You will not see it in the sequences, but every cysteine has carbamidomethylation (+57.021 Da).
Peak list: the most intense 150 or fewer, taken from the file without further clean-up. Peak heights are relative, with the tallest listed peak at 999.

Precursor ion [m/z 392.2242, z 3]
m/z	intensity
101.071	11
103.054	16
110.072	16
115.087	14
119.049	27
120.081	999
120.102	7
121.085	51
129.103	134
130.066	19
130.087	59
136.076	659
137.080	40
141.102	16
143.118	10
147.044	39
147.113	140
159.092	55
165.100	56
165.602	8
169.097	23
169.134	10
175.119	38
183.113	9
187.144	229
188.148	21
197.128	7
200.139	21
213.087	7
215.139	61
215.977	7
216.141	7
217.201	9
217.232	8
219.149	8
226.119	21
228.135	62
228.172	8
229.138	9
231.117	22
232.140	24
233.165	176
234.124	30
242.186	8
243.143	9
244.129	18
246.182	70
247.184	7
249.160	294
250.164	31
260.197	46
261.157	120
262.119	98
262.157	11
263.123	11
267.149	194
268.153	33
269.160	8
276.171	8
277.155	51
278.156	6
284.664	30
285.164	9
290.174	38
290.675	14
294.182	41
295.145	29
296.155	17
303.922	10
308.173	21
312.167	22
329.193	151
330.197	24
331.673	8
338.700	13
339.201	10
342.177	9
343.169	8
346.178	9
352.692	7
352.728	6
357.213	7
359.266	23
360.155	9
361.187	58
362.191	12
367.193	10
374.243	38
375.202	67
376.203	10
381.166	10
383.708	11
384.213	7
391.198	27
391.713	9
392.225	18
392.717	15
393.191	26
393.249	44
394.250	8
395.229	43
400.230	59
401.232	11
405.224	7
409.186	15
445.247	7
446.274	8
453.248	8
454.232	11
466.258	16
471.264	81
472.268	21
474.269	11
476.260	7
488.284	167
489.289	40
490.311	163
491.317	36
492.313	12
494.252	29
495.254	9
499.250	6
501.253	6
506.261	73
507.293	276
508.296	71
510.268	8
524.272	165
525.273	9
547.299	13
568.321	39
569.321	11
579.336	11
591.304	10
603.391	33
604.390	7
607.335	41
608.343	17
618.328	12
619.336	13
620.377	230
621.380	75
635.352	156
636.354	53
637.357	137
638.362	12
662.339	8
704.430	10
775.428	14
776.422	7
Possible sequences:
1. LGHWLPAAPGR | 0.90
Molecular formula: C55H83N17O12; Mass error: +8.5 ppm; Share of listed intensity explained: 11%; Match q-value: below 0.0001; Organism: Mus musculus; Precursor neutral mass: 1173.651 Da; Order taken from the database: L1-H3
What each peak is: 110.07 immonium H; 143.12 a2; 159.09 immonium W; 165.10 y3 2+; 165.60 y3 2+ isotope; 175.12 y1; 232.14 y2; 284.66 y6 2+; 285.16 y6 2+ isotope; 308.17 b3; 312.17 y3-NH3; 329.19 y3; 330.20 y3 isotope; 400.23 y4; 401.23 y4 isotope; 466.26 a4; 471.26 y5; 472.27 y5 isotope; 494.25 b4; 495.25 b4 isotope; 568.32 y6; 569.32 y6 isotope; 607.34 b5; 608.34 b5 isotope; 775.43 b7

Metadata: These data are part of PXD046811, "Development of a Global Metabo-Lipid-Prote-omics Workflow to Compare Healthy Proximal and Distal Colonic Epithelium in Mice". Sample species: Mus musculus. Sample conditions: genotype: wild type; health: healthy. Proteolytic enzyme: trypsin. The spectra come from Q Exactive HF-X, and fragmentation was by HCD.